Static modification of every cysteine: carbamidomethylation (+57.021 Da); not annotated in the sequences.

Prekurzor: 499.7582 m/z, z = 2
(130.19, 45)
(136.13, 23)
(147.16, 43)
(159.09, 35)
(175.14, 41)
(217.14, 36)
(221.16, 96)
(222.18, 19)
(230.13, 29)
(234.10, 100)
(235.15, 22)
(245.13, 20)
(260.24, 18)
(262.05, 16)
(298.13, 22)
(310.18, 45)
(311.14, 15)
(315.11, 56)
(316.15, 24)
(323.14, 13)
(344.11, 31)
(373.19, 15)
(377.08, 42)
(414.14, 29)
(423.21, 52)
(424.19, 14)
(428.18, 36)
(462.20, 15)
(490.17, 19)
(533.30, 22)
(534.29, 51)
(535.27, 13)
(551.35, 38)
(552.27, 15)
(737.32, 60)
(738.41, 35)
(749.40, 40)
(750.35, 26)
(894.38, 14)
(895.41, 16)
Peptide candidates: {"NFWQLYK": "99%"}
Theoretical neutral mass: 997.5022 Da; Precursor error: -0.3 ppm; Matched intensity: 40%; Backbone bonds with an ion: 5 of 6; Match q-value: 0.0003; From protein: Nuclear transport factor 2 family protein (Tery_0206, Q119X9); Protein's organism: Trichodesmium erythraeum
Ions assigned: a2 = 234.10 | y5 = 737.32 | y3 = 423.21 | y2 = 310.18 | y1 = 147.16 | y4 = 551.35 | immonium W = 159.09 | y5 isotope = 738.41 | immonium Y = 136.13 | y4-H2O = 533.30 | b2-NH3 = 245.13 | b2 = 262.05 | y4 isotope = 552.27 | y3 isotope = 424.19

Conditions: Derived from Trichodesmium erythraeum IMS101. Sample details: strain: IMS101. The digest was prepared with trypsin. Mass spectrometer used: Orbitrap Fusion. Fragment masses are of low resolution, good to about 0.5 m/z.